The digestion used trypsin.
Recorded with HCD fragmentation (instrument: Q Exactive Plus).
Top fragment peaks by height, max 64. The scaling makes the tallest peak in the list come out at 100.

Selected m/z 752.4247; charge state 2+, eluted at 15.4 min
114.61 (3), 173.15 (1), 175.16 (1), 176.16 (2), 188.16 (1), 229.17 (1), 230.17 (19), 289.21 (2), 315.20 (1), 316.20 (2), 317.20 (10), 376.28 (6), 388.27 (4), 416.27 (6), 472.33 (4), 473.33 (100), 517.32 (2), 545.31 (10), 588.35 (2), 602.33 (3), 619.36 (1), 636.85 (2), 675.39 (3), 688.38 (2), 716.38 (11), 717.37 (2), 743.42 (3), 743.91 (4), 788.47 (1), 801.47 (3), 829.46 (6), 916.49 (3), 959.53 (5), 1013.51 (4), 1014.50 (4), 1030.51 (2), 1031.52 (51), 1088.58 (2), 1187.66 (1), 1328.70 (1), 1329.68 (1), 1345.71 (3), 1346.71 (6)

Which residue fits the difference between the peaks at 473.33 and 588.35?
The spacing of 115.02 matches aspartate (D), whose residue mass is 115.03.

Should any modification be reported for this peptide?
Yes, the peptide carries a TMT 6/10/11-plex tag on the N-terminus and a TMT 6/10/11-plex tag on K10.

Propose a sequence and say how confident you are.
(tmt)-SVEGNISDPK(tmt), probability 99%

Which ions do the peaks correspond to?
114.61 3 n/a
173.15 1 n/a
175.16 1 n/a
176.16 2 n/a
188.16 1 n/a
229.17 1 n/a
230.17 19 intact tag
289.21 2 a1
315.20 1 n/a
316.20 2 n/a
317.20 10 b1
376.28 6 y1
388.27 4 a2
416.27 6 b2
472.33 4 n/a
473.33 100 y2
517.32 2 a3
545.31 10 b3
588.35 2 y3
602.33 3 b4
619.36 1 n/a
636.85 2 n/a
675.39 3 y4
688.38 2 a5
716.38 11 b5
717.37 2 n/a
743.42 3 parent-H2O++
743.91 4 parent-NH3++
788.47 1 y5
801.47 3 a6
829.46 6 b6
916.49 3 b7
959.53 5 y7
1013.51 4 b8-H2O
1014.50 4 b8-NH3
1030.51 2 n/a
1031.52 51 b8
1088.58 2 y8
1187.66 1 y9
1328.70 1 n/a
1329.68 1 n/a
1345.71 3 n/a
1346.71 6 n/a

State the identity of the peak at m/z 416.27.
For m/z 416.27, the assignment is b2: the first 2 residues (SV), charge 1+.

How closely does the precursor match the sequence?
The theoretical m/z is 752.4246, which gives an error of +0.2 ppm.